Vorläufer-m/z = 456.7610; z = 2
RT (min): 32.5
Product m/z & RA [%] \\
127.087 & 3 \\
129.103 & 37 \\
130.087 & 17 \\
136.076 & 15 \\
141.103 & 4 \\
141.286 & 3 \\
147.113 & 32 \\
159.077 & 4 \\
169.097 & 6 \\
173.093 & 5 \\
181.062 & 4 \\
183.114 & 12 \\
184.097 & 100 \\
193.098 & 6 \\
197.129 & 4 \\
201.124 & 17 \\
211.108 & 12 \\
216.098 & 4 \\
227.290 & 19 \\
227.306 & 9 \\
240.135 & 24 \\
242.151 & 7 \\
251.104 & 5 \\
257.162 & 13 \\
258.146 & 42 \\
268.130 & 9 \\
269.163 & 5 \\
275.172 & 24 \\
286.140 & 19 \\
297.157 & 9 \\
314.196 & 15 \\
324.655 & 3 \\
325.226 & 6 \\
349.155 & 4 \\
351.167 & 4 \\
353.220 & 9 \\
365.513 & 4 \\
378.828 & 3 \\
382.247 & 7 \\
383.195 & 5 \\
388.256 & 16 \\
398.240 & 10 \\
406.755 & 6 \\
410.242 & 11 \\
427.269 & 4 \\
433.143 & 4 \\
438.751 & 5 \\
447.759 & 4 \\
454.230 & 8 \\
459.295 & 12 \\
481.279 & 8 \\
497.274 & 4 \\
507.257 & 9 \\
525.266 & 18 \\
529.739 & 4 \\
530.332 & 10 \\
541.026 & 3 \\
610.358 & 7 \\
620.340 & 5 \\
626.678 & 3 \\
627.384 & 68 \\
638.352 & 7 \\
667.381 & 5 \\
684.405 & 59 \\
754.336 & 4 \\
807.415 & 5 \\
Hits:
* QPLDAIAGK: probable, 90%
Modified residues: none | Chemical formula: C40H69N11O13 | Calculated mass: 911.5076 Da | Precursor mass error: -0.2 ppm | Explained intensity: 31% | Cleavages seen: 4 of 8 | From protein: Glycoside hydrolase family 5 domain-containing protein (AN1_LOCUS14089, A0A654FB03) | Position in protein: 62-70 | Species: Arabidopsis thaliana | Precursor neutral mass: 911.507 Da
Peak identities: 258.146 -> y3-NH3, 129.103 -> y1-H2O, 147.113 -> y1, 275.172 -> y3, 525.266 -> b5, 130.087 -> y1-NH3, 388.256 -> y4, 257.162 -> y3-H2O, 459.295 -> y5, 507.257 -> b5-H2O, 454.230 -> b4, 242.151 -> internal IAG, 638.352 -> b6, 610.358 -> a6, 620.340 -> b6-H2O, 447.759 -> precursor-H2O 2+, 497.274 -> a5

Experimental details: Species: Arabidopsis thaliana. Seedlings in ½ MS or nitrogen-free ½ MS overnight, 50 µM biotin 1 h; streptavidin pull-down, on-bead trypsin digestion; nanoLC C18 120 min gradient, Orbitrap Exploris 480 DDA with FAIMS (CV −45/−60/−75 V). The sample: strain: Col-0; material: seedlings, 7-day-old; extract: streptavidin pull-down of biotinylated proteins, on-bead trypsin digest. Digested with trypsin. Spectra were recorded on Orbitrap Exploris 480 using HCD fragmentation.